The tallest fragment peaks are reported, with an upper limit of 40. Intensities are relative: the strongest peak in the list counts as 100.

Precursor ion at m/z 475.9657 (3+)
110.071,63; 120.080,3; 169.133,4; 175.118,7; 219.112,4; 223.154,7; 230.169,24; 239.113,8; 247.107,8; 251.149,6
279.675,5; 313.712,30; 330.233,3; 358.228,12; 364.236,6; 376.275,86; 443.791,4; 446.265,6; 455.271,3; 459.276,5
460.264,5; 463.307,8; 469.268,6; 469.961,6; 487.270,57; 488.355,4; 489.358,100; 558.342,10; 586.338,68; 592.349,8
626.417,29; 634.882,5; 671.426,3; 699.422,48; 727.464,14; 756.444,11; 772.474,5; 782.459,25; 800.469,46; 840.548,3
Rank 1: [TMT6plex]-QEVLTHLK[TMT6plex]
Reliability: almost certain
Formula: C59[13C]8H114N14[15N]2O17; Share of listed intensity explained: 89%; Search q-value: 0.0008; Source protein: Importin N-terminal domain-containing protein (XPO1, A0ABI7VS72); Residues: 47-54; Neutral mass: 1424.875 Da; Peptide ends: one end was not made by the enzyme
Ions assigned:
mz,ion
110.071,imm. H
223.154,internal-HL-CO
230.169,cleaved tag
239.113,internal-TH
251.149,internal-HL
313.712,y3++
330.233,a1
358.228,b1
364.236,y4++
376.275,y1
459.276,a2
460.264,b6-H2O++
469.268,b6++
469.961,p-H2O+++
487.270,b2
489.358,y2
558.342,a3
586.338,b3
626.417,y3
671.426,a4
699.422,b4
727.464,y4
772.474,a5
782.459,b5-H2O
800.469,b5
840.548,y5

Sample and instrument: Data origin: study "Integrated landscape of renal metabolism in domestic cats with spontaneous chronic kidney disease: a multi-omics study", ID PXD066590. Derived from Felis catus. Experimental condition: material: kidney cortex. Digestion was done with trypsin. The data come from Orbitrap Fusion Lumos.